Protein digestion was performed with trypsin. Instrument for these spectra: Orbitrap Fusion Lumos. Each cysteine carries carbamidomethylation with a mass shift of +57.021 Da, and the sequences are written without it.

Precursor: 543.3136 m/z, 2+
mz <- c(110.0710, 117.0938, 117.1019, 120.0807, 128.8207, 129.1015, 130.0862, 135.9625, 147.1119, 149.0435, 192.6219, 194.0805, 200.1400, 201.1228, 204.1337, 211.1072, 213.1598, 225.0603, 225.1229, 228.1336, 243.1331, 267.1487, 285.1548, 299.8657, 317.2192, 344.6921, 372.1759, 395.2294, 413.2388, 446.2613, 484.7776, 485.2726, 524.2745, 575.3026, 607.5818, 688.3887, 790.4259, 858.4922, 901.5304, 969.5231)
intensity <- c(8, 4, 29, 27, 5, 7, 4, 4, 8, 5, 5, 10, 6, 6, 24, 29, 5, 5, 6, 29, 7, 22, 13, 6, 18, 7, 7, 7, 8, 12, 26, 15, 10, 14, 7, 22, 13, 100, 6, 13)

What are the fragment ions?
858.4922	y8
211.1072	b2-17
228.1336	b2
484.7776	y9-18^2+
204.1337	y2
688.3887	y6
267.1487	b3-18
317.2192	y3
485.2726	y9-17^2+
575.3026	y5
285.1548	b3
969.5231	y9-17
446.2613	y4
147.1119	y1
413.2388	internal-GLLE
344.6921	y6^2+
129.1015	y1-18
243.1331	internal-LE
372.1759	internal-LEE
200.1400	a2
225.1229	internal-LE-18
130.0862	y1-17

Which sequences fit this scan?
1. VQGLLEEIGK | 99%

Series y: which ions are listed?
y1, y2, y3, y4, y5, y6 and y8.